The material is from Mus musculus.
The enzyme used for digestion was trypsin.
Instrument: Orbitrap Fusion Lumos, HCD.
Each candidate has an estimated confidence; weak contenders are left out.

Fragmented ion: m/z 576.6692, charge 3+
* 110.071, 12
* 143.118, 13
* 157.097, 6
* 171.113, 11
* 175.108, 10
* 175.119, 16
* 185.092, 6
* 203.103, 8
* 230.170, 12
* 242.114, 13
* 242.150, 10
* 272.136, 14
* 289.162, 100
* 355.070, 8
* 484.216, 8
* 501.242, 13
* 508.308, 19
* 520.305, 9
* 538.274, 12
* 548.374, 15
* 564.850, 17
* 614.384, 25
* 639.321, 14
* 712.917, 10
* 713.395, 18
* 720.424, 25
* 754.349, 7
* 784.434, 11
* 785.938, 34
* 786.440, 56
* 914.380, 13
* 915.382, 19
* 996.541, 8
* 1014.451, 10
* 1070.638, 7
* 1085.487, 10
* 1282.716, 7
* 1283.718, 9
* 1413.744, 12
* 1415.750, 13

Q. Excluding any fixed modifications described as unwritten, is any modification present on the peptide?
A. Yes, this peptide has a TMTpro tag on the N-terminus and a TMTpro tag on K2.

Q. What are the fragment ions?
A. 289.162: y2, 614.384: b5^2, 720.424: b7^2, 508.308: b3^2, 713.395: y6, 564.850: b4^2, 175.119: y1, 272.136: y2-17, 501.242: y4, 484.216: y4-17

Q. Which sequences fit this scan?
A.
  (tmtpro)-YK(tmtpro)DLVPDNR 99%

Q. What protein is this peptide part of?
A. RNA transcription, translation and transport factor protein (RTRAF, Q9CQE8), residues 99 to 107.

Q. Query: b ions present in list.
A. b3, b4, b5 and b7.

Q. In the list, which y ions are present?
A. y1, y2, y4 and y6.

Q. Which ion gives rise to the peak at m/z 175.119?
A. Identity of m/z 175.119: y1 - the last residue (R), charge 1+.